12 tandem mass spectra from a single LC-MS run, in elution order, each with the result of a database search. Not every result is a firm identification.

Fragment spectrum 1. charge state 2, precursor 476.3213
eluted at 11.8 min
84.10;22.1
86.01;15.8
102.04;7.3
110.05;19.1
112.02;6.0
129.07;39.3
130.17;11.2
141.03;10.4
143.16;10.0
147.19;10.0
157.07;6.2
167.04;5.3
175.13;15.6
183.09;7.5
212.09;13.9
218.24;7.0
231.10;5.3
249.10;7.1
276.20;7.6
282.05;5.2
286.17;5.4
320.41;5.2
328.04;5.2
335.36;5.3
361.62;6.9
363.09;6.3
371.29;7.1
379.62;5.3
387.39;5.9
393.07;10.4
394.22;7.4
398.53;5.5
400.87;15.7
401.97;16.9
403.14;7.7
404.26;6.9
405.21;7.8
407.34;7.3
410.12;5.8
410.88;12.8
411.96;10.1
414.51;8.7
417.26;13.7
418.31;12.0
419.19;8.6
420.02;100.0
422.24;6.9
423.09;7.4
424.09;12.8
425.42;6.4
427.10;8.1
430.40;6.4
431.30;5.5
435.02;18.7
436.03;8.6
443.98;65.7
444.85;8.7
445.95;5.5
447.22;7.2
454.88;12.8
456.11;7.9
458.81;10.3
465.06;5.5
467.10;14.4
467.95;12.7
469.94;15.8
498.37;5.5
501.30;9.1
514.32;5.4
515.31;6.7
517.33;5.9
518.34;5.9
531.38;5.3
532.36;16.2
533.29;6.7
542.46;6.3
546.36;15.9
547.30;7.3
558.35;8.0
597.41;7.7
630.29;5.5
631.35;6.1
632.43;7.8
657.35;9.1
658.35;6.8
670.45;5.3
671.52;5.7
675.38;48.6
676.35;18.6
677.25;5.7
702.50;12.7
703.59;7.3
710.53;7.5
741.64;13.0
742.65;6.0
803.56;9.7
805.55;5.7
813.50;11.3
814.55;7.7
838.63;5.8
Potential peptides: {"LPAKKPVAK": "80%"}
Explained peaks: y_1-H2O at 129.07, y_1 at 147.19, a_2 at 183.09, y_2 at 218.24, b_3 at 282.05, y_4 at 414.51, y_8²⁺ at 420.02, y_5 at 542.46, y_6 at 670.45, y_7 at 741.64, y_7 13C at 742.65, b_8 at 805.55, y_8 at 838.63

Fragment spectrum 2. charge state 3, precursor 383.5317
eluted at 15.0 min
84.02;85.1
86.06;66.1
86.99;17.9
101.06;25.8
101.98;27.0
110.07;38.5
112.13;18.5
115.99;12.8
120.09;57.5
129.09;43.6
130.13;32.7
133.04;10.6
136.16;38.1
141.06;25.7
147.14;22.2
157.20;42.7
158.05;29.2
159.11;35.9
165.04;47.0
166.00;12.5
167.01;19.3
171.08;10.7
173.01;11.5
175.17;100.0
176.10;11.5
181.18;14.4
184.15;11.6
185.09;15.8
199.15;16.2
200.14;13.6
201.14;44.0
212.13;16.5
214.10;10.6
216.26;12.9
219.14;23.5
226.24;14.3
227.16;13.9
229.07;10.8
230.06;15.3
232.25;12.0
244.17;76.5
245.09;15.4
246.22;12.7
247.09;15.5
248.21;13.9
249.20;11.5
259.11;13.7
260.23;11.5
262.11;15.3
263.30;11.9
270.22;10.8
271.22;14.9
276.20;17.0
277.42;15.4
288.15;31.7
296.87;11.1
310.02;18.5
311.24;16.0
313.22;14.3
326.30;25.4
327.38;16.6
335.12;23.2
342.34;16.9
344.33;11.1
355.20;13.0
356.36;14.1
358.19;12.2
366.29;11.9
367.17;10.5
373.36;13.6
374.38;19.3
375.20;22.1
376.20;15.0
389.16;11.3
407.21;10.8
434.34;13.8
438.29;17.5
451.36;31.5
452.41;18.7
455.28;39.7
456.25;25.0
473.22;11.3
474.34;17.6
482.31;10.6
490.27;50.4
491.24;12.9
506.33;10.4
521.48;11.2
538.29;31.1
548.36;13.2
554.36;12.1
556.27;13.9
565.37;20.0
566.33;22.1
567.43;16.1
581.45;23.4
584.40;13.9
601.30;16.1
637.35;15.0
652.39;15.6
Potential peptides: {"RSPNENYLR": "90%"}
Mods: none
Residues the ladder does not order: R1-S2, P3-N4
Explained peaks: immonium L/I at 86.06, a_1 at 129.09, immonium Y at 136.16, y_1-H2O at 157.20, y_1 at 175.17, b_2 at 244.17, y_2 at 288.15, a_3 at 313.22, y_3 at 451.36, b_4 at 455.28, y_4 at 565.37, b_5 at 584.40

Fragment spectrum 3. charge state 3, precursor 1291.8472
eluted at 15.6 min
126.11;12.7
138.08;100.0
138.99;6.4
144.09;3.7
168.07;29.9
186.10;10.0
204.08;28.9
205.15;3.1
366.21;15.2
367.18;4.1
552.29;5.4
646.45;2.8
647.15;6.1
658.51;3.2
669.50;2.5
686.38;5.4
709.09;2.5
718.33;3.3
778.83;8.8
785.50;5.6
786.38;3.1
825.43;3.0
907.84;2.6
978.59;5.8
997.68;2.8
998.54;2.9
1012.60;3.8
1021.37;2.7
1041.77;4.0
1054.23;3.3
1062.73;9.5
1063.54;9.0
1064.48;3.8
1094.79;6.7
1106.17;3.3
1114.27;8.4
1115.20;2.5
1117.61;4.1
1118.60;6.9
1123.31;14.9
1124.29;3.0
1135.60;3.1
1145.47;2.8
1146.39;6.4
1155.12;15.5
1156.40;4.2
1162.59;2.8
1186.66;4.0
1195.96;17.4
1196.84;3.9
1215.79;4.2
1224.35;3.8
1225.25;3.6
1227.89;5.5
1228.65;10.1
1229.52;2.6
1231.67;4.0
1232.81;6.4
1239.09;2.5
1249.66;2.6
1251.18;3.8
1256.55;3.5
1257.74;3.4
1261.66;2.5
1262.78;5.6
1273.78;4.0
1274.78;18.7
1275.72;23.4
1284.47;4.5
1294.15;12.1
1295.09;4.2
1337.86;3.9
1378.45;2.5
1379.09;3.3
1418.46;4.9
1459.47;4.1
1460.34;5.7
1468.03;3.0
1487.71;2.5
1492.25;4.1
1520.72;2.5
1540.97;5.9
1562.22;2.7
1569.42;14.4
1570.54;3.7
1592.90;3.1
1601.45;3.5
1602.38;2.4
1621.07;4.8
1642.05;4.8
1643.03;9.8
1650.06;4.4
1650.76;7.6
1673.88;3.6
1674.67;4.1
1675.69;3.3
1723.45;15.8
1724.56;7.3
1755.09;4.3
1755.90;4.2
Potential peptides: no confident match

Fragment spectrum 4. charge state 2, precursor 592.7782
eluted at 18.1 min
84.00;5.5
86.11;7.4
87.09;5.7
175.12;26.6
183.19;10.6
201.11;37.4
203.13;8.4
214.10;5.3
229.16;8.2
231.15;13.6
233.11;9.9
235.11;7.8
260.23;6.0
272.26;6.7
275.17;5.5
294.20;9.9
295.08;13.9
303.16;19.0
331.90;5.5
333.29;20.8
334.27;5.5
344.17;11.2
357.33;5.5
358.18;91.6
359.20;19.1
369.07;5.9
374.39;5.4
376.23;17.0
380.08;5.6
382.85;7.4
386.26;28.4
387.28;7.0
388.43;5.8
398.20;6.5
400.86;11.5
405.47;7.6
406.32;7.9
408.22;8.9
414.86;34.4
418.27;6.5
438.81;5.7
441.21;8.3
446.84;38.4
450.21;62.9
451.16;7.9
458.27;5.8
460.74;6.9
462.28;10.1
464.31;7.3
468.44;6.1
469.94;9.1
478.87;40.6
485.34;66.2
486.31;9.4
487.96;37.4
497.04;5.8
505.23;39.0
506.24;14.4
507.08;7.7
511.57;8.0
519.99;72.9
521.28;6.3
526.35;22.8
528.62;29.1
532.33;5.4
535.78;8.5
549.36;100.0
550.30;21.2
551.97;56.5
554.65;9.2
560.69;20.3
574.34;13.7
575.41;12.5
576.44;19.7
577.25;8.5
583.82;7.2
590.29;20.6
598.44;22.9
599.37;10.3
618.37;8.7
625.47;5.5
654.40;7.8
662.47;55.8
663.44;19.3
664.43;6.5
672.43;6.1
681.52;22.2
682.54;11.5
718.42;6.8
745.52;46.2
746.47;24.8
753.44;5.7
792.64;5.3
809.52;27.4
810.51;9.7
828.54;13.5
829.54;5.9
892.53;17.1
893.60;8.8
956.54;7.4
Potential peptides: no confident match

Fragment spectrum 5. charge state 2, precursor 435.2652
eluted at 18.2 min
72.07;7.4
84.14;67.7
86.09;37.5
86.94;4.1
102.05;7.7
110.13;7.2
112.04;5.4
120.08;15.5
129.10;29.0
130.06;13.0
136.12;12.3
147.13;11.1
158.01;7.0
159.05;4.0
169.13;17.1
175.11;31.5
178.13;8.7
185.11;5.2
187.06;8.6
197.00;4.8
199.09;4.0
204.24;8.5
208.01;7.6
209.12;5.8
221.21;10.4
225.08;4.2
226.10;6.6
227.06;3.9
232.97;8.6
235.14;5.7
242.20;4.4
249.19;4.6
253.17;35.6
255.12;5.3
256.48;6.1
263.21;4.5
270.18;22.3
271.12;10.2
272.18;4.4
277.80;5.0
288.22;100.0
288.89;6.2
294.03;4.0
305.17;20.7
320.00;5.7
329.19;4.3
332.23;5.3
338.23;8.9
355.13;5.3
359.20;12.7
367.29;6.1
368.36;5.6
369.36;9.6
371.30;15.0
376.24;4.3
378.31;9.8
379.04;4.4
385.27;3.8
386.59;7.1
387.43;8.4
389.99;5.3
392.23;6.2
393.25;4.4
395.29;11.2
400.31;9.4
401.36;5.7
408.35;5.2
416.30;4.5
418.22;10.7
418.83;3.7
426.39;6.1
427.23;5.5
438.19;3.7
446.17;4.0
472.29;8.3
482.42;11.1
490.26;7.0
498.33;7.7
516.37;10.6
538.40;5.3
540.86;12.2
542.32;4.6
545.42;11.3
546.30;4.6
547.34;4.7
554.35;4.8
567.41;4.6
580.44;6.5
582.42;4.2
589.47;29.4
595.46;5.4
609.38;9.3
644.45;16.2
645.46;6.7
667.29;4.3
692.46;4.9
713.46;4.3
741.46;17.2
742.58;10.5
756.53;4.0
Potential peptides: no confident match

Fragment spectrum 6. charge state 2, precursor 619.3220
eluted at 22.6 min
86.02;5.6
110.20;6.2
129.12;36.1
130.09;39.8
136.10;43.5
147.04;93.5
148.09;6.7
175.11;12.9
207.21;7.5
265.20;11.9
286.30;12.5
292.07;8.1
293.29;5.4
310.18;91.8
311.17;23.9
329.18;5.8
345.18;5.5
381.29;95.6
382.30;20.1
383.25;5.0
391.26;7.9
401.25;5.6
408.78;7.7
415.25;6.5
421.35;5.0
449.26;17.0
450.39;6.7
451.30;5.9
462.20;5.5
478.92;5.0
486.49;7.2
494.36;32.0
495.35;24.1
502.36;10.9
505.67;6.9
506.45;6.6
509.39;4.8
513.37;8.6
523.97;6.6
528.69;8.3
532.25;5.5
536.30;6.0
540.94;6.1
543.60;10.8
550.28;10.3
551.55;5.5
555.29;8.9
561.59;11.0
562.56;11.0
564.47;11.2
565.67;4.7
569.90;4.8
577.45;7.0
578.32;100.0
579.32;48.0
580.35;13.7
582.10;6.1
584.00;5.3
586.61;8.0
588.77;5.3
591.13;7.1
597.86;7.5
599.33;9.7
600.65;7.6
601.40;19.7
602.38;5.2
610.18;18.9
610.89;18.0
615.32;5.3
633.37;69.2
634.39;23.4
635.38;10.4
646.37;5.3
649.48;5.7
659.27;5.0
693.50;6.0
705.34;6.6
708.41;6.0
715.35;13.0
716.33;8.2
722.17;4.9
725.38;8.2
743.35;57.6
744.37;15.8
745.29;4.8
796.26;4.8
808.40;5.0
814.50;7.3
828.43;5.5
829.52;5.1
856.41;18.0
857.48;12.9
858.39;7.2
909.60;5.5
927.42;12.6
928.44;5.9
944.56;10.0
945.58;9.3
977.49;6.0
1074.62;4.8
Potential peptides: {"RPQGTGM(ox)LSFK": "75%"}
Explained peaks: a_1 at 129.12, y_1-NH3 at 130.09, y_1 at 147.04, y_3 at 381.29, b_3 at 382.30, b_3 13C at 383.25, b_4-H2O at 421.35, y_4 at 494.36, parent-H2O²⁺ at 610.18, y_8 at 856.41, b_8 at 857.48, b_8 13C at 858.39, b_9-NH3 at 927.42, b_9-NH3 13C at 928.44, b_9 at 944.56, b_10-NH3 at 1074.62

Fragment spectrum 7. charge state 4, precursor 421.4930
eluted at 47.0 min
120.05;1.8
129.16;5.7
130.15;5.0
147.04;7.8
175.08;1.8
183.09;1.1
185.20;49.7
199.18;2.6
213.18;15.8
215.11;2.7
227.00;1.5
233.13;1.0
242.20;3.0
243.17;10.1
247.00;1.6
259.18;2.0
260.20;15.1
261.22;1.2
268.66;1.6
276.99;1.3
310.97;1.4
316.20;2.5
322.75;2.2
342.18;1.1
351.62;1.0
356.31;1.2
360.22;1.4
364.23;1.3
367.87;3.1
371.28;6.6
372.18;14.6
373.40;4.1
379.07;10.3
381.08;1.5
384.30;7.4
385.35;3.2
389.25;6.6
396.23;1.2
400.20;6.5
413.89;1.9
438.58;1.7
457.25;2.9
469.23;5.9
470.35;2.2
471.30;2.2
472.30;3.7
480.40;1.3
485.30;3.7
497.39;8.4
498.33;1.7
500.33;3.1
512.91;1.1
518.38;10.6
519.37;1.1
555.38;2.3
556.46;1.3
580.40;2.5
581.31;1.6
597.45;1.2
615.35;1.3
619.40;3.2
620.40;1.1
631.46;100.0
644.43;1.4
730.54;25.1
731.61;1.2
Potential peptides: no confident match

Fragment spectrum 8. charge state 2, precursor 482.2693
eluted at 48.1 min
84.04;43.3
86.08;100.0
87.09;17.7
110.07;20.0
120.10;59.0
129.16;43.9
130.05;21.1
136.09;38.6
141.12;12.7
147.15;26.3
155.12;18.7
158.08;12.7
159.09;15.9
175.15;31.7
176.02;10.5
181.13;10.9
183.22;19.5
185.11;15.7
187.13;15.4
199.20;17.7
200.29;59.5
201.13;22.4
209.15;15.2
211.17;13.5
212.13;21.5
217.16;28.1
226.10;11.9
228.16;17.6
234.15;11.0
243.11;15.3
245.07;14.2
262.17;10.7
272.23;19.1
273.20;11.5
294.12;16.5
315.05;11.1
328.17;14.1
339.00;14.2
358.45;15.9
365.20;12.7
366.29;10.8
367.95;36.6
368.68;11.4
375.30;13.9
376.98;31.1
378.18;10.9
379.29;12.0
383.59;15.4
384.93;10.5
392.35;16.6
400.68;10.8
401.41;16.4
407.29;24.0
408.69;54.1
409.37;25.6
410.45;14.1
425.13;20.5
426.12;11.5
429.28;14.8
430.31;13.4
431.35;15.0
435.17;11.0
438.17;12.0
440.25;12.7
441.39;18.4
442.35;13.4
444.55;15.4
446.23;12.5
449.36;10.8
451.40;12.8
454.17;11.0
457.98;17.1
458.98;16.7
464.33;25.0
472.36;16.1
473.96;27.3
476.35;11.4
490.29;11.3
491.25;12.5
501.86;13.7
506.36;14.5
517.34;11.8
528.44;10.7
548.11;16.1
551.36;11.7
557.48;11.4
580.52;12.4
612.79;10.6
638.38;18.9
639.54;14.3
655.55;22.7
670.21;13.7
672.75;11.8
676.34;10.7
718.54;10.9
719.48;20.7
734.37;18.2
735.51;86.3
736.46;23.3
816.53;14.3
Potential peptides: {"FPNVVLM(ox)K": "55%"}
Explained peaks: immonium L/I at 86.08, y_1-H2O at 129.16, y_1 at 147.15, a_2 at 217.16, b_2 at 245.07, y_2 at 294.12, y_3 at 407.29, y_7²⁺ at 408.69, b_4-H2O at 440.25, y_4 at 506.36, b_5 at 557.48, y_6 at 719.48, y_7 at 816.53

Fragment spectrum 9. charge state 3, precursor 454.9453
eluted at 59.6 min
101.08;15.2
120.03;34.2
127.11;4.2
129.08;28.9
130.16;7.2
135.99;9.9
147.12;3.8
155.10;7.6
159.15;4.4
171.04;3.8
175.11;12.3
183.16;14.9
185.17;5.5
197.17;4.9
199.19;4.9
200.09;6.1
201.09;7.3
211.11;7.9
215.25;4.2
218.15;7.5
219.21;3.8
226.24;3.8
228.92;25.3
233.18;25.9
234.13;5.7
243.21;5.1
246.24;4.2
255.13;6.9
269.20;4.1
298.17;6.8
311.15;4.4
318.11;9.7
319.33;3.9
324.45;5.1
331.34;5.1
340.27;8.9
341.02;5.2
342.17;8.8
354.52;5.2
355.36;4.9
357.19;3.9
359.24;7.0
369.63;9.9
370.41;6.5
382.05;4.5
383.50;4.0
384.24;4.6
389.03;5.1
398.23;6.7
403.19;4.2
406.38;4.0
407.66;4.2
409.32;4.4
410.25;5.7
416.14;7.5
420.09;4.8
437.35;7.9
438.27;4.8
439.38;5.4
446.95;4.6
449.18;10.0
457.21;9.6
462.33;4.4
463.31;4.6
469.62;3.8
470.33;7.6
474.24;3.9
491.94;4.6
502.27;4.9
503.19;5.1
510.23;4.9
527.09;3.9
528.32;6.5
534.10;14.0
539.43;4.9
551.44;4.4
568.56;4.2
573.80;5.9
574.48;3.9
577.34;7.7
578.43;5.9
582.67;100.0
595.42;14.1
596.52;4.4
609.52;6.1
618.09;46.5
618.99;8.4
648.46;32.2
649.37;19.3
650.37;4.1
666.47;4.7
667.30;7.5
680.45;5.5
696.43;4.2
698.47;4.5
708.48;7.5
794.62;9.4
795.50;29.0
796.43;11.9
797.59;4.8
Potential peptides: {"GAAPLRVEIPLAR": "98%"}
Mods: none
Protein's organism: Toxoplasma gondii
Residues the ladder does not order: G1-A2, R6-V7
Explained peaks: a_2 at 101.08, b_2 at 129.08, y_1 at 175.11, b_3 at 200.09, y_4²⁺ at 228.92, y_2 at 246.24, y_3-NH3 at 342.17, y_3 at 359.24, b_5 at 410.25, parent-H2O³⁺ at 449.18, y_9²⁺ at 534.10, y_10²⁺ at 582.67, y_11²⁺ at 618.09, y_6 at 698.47, b_8 at 794.62

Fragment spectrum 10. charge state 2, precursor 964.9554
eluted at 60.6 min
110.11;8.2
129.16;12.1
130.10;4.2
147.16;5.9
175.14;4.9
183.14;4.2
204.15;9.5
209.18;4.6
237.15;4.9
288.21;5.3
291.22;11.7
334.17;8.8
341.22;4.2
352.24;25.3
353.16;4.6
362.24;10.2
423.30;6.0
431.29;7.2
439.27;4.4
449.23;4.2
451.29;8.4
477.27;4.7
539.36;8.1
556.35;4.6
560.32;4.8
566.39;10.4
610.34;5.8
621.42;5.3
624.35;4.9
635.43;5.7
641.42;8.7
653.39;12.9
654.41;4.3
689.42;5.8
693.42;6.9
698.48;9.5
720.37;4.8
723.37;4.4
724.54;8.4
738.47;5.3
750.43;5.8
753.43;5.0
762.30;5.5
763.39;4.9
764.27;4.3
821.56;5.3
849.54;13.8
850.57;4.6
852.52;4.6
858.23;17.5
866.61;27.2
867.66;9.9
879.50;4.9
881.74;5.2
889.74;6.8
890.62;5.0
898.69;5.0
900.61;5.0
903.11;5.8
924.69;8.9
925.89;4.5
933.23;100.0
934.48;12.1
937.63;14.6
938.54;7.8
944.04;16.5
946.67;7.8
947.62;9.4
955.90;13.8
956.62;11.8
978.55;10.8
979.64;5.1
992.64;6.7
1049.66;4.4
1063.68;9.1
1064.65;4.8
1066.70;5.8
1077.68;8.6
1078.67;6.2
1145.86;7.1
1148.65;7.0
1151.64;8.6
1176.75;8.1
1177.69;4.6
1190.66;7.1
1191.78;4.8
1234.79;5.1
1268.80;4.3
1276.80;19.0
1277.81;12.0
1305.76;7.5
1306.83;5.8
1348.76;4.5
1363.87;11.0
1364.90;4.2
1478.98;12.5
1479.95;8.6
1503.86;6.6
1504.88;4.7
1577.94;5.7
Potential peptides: {"REYPFGVEVVEM(ox)DASGK": "99%"}
Mods: oxidation on M12
Protein's organism: Toxoplasma gondii
Residues the ladder does not order: R1-Y3, P4-F5
Explained peaks: a_1 or y_1-H2O at 129.16, y_1 at 147.16, y_2 at 204.15, y_3 at 291.22, y_4 at 362.24, b_3-H2O at 431.29, b_3 at 449.23, y_5 at 477.27, b_9²⁺ at 539.36, y_6 at 624.35, b_11²⁺ at 653.39, b_5 at 693.42, b_6 at 750.43, y_7 at 753.43, a_7 at 821.56, b_7 at 849.54, b_7 13C at 850.57, y_8 at 852.52, parent-H2O²⁺ at 955.90, b_8 at 978.55, b_8 13C at 979.64, b_9 at 1077.68, b_9 13C at 1078.67, a_10 at 1148.65, b_10 at 1176.75, b_10 13C at 1177.69, b_11 at 1305.76, b_11 13C at 1306.83

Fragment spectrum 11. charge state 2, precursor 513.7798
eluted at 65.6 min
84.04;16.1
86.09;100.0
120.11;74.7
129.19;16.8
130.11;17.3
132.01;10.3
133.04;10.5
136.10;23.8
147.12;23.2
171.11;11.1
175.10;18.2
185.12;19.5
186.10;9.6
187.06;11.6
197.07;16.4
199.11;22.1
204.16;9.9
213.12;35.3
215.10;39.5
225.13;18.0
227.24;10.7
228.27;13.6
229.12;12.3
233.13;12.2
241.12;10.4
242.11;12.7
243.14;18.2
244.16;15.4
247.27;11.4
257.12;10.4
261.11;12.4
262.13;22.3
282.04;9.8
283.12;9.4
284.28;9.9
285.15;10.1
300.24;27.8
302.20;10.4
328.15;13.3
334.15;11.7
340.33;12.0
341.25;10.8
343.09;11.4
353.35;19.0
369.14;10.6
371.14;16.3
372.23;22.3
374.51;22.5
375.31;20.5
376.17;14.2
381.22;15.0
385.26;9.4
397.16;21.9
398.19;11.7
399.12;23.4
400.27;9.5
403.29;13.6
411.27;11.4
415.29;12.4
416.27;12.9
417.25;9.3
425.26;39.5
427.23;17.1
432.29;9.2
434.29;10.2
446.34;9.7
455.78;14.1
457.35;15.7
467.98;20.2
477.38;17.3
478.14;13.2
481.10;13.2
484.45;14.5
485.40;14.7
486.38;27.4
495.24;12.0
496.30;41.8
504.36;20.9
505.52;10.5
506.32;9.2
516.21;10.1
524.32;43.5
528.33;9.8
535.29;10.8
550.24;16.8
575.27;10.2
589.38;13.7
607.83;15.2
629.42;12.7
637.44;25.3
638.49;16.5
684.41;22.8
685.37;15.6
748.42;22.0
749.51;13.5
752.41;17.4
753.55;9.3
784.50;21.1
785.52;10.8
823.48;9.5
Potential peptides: {"ELFLVYDK": "95%"}
Mods: none
Protein's organism: Toxoplasma gondii
Residues the ladder does not order: E1-L2
Explained peaks: immonium L/I at 86.09, immonium F at 120.11, y_1-H2O at 129.19, y_1-NH3 at 130.11, immonium Y at 136.10, y_1 at 147.12, a_2 at 215.10, b_2-H2O at 225.13, b_2 at 243.14, y_2 at 262.13, b_3-H2O at 372.23, y_3 at 425.26, y_4 at 524.32, y_5 at 637.44, y_6 at 784.50, y_6 13C at 785.52

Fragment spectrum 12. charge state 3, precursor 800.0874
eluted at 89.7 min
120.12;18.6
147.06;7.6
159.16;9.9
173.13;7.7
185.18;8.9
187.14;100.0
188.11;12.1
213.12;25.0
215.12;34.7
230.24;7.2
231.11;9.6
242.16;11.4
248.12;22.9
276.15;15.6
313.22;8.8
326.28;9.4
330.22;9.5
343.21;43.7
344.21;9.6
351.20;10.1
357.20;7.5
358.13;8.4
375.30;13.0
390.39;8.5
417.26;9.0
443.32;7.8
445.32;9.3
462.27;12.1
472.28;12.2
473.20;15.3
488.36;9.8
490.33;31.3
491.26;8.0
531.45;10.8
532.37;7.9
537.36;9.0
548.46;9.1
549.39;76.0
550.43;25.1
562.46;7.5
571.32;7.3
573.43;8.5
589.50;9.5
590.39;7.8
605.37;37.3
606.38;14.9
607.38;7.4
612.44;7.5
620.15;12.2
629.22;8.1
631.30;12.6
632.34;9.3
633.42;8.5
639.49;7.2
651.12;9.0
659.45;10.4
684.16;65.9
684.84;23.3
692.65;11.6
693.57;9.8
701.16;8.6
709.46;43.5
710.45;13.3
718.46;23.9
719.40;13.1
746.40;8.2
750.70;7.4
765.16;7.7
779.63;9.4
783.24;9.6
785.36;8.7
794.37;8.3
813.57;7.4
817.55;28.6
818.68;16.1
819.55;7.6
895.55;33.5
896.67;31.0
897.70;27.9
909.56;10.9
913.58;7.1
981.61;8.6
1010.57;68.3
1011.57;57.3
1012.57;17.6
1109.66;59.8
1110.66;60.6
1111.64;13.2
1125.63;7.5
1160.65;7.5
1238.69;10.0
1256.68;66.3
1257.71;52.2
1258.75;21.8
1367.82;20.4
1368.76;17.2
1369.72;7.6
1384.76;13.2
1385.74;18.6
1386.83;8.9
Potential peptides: {"LVIPEGGFPAQEETIVLGC(cam)NVR": "98%"}
Mods: carbamidomethylation on C19
Residues the ladder does not order: L1-V2, P4-G6, G7-F8, P9-A10, T14-I15, C19-R22
Explained peaks: immonium F at 120.12, a_2 at 185.18, b_2 at 213.12, b_3 at 326.28, y_4 at 548.46, y_5 at 605.37, y_5 13C at 606.38, b_12²⁺ at 620.15, b_13²⁺ at 684.16, y_12²⁺ at 709.46, y_6 at 718.46, y_6 13C at 719.40, parent-H2O³⁺ at 794.37, b_8 at 813.57, y_7 at 817.55, y_7 13C at 818.68, y_16²⁺ at 895.55, y_8-NH3 at 913.58, b_10 at 981.61, b_11 at 1109.66, y_10 at 1160.65, b_12 at 1238.69, b_13 at 1367.82, b_13 13C at 1368.76

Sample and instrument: Species: Toxoplasma gondii. Cryo-EM structures of the Toxoplasma gondii conoid complexes were determined and conoid proteins identified. Proteomics of isolated conoid preparations (gel-separated, pooled sections) supported protein identification; a single run is deposited. The proteins were cleaved with trypsin. The experiment used Orbitrap Eclipse as its mass spectrometer. Fragment m/z values are accurate only to about 0.5.